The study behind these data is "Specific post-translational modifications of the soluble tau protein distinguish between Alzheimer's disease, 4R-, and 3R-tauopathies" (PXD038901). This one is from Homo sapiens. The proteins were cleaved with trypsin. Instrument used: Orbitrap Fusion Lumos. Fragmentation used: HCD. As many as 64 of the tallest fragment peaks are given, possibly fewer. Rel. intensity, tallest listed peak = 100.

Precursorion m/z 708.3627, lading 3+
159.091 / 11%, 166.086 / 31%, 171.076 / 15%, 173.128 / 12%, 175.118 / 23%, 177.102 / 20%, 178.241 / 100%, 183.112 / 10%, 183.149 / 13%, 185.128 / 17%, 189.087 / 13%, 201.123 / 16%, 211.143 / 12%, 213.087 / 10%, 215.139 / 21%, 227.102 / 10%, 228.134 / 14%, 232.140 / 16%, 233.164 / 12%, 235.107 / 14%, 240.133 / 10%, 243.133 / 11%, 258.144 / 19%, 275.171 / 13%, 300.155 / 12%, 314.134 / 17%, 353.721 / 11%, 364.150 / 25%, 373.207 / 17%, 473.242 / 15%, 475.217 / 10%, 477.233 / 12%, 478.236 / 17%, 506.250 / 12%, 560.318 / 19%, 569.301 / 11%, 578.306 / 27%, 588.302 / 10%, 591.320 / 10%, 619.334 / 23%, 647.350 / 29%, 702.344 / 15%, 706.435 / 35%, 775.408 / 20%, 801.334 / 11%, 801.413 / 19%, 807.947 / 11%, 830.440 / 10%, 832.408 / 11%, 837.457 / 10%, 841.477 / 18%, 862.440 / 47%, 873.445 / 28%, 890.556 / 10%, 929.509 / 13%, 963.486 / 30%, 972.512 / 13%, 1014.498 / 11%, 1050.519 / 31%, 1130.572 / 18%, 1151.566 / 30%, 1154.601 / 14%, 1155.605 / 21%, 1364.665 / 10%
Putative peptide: (+43.01)-KPTEFIGGVTSTSQSWVQK, leaning, 70% or K(+43.01)PTEFIGGVTSTSQSWVQK, doubtful, 10% or other, doubtful, 20%
Precursor neutral mass: 2122.066 Da
Assignments (first sequence): y2 = 275.171, y4 = 560.318, y5 = 647.350, y6 = 775.408, y7 = 862.440, y8 = 963.486, y9 = 1050.519, y10 = 1151.566, y13 = 1364.665, b8 = 873.445, b9 = 972.512, y2-NH3 = 258.144, y8-H2O²⁺ = 473.242, int(IGG) = 228.134, int(PTEF) = 475.217, int(PTEFI) = 588.302, imm. W = 159.091